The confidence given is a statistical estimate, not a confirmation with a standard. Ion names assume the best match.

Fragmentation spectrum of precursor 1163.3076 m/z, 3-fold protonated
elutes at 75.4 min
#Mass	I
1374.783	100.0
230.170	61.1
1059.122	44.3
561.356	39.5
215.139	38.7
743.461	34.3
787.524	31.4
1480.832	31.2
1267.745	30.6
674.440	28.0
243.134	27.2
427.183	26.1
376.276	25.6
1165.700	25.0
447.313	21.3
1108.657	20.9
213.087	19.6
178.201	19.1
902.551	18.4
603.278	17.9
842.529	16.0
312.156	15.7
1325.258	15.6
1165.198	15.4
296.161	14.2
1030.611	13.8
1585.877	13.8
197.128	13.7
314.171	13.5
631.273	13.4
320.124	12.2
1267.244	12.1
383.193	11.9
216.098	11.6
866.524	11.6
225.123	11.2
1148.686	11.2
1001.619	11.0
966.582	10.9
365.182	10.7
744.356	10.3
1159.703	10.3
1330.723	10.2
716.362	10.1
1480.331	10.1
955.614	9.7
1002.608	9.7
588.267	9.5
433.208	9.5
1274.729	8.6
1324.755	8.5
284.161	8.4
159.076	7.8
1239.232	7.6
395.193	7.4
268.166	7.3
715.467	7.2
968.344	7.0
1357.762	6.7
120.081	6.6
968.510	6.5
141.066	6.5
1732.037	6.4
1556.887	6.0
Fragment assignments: 376.276 -> y(1)+, 447.313 -> y(2)+, 561.356 -> y(3)+, 674.440 -> y(4)+, 787.524 -> y(5)+, 902.551 -> y(6)+, 1001.619 -> y(7)+, 1148.686 -> y(8)+, 1374.783 -> y(10)+, 1732.037 -> y(11)+, 866.524 -> y(11)++, 966.582 -> y(13)++, 1030.611 -> y(15)++, 1059.122 -> y(16)++, 1108.657 -> y(17)++, 1165.198 -> y(18)++, 1267.244 -> y(20)++, 1324.755 -> y(21)++, 1480.331 -> y(24)++, 243.134 -> b(2)+, 314.171 -> b(3)+, 1357.762 -> y(10)-NH3+, 225.123 -> b(2)-H2O+, 296.161 -> b(3)-H2O+, 383.193 -> b(4)-H2O+, 215.139 -> a(2)+, 141.066 -> int. AS-H2O, 159.076 -> int. AS, 213.087 -> int. PD, 216.098 -> int. SQ, 312.156 -> int. PDV, 320.124 -> int. DGF, 427.183 -> int. PDVD, 433.208 -> int. DGFL, 588.267 -> int. PEFVD, 631.273 -> int. PDVDGF, 120.081 -> imm. F, 230.170 -> whole tag, 1165.700 -> y(18)++ M+1, 1267.745 -> y(20)++ M+1, 1325.258 -> y(21)++ M+1, 1480.832 -> y(24)++ M+1
Assignment: ELASQPDVDGFLVGGASLK[TMT6plex]PEFVDIINAK[TMT6plex]
How sure: 99%
Lower-ranked matches: none
Modifications: a TMT 6/10/11-plex tag on K19 and a TMT 6/10/11-plex tag on K29 | Elemental formula: C153[13C]8H257N35[15N]2O48 | Calculated monoisotopic mass: 3486.9016 Da | Error: -0.2 ppm | Matched intensity: 77% | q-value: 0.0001 | Protein match: Triosephosphate isomerase (Tpi1, P17751) | Protein's organism: Mus musculus | Measured neutral mass: 3486.901 Da

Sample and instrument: organism=Mus musculus. Sample details: run type: fraction series; material: liver; genotype: Hlcs floxed; time: 24 h fasted; tmt mix: eGFP-injected control and iCre-injected Hlcs liver knockout; fraction: 7. The peptides result from digestion with trypsin. Spectra were acquired by HCD fragmentation; the instrument was Orbitrap Fusion Lumos.